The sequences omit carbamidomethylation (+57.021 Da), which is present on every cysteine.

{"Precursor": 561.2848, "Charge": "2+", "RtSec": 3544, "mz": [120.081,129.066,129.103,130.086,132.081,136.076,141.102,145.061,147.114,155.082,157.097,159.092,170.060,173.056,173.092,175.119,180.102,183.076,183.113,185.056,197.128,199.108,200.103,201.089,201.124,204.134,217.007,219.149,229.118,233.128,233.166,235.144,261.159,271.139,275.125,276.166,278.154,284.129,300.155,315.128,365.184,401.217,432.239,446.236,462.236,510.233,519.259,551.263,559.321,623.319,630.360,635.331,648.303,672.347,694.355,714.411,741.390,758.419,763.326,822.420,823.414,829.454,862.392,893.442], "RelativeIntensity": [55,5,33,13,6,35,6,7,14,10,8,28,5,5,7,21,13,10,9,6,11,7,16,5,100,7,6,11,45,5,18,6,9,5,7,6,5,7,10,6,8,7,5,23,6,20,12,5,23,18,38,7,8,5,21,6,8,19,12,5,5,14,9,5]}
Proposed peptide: DLAQAISM[Oxidation]TR, 0.99
Mods: oxidation on M8 | Molecular formula: C45H80N14O17S | Mass error: +0.3 ppm | Explained intensity: 42% | Source protein: Biotin carboxylase (accC, B4EX26) | Taxon: Proteus mirabilis | Residues the ladder does not order: D1-L2, S7-M8
Labelled peaks: a2 (201.124), b2 (229.118), y6-CH4SO (630.360), y5-CH4SO (559.321), y4-CH4SO (446.236), y1 (175.119), y6 (694.355), y4 (510.233), y7-CH4SO (758.419), y5 (623.319), y8-CH4SO (829.454), b3 (300.155), y2 (276.166), y7 (822.420), y8 (893.442), internal AQA (271.139)

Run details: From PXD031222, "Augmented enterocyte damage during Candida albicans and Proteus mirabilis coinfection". The study covers Candida albicans and Proteus mirabilis HI4320. Experimental condition: strain: HI4320; medium: KBM cell culture medium; treatment: none (unconditioned medium); time: 5 h. Enzymatic digestion was performed using trypsin. Data were collected on Q Exactive HF.